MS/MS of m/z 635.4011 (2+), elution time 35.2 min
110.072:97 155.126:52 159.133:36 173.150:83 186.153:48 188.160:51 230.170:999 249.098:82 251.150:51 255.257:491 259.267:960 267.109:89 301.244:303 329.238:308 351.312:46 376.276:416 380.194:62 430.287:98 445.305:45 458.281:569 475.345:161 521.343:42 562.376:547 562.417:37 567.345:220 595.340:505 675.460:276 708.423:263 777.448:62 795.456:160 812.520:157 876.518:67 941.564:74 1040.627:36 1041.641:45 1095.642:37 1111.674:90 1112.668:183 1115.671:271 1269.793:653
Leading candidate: [TMT6plex]-VEHLSVK[TMT6plex] [very strong, 99%]
Bond coverage: 6 of 6 | Species: Pisum sativum | Neutral mass: 1268.788 Da
Explained peaks: imm H 110.072, whole tag 230.170, internal-EH-H2O 249.098, internal-HL 251.150, internal-EH 267.109, a1 301.244, b1 329.238, y1 376.276, internal-EHL 380.194, a2 430.287, b2 458.281, y2 475.345, y3 562.376, a3 567.345, b3 595.340, y4 675.460, b4 708.423, b5-H2O 777.448, b5 795.456, y5 812.520, b6-H2O 876.518, y6 941.564, parent 1269.793

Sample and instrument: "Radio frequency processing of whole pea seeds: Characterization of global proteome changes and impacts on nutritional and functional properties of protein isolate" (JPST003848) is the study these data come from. Taxon: Lathyrus oleraceus subsp. oleraceus. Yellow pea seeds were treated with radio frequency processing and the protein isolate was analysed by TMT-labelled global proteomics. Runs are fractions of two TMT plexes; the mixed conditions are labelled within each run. Sample conditions: material: seed protein isolate. Protease: trypsin. Analysis was carried out on Q Exactive.